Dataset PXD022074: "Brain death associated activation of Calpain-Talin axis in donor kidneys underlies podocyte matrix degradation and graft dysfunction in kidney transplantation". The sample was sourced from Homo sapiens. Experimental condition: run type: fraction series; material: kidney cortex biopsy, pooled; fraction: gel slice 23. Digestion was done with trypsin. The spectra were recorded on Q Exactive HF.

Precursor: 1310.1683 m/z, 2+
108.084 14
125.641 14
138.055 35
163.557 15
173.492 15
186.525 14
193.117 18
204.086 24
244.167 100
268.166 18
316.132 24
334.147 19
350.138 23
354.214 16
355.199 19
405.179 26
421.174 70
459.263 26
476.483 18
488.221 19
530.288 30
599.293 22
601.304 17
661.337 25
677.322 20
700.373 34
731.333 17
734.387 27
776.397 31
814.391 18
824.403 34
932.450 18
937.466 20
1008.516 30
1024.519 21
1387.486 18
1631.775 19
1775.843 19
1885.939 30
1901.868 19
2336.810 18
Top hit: TTM[+15.9949]ALTVGGTIYC[+57.0215]LIALYMASQPK - 0.90
Elemental formula: C116H191N27O35S3; Precursor error: +2.4 ppm; Backbone bonds with an ion: 10 of 23; Precursor neutral mass: 2618.322 Da
Peaks accounted for: y2 = 244.167, y4 = 459.263, y5 = 530.288, y6 = 661.337, y7 = 824.403, y8 = 937.466, y9 = 1008.516, y17 = 1885.939, b3 = 350.138, b4 = 421.174, b7 = 734.387, y3-H2O = 354.214, y3-NH3 = 355.199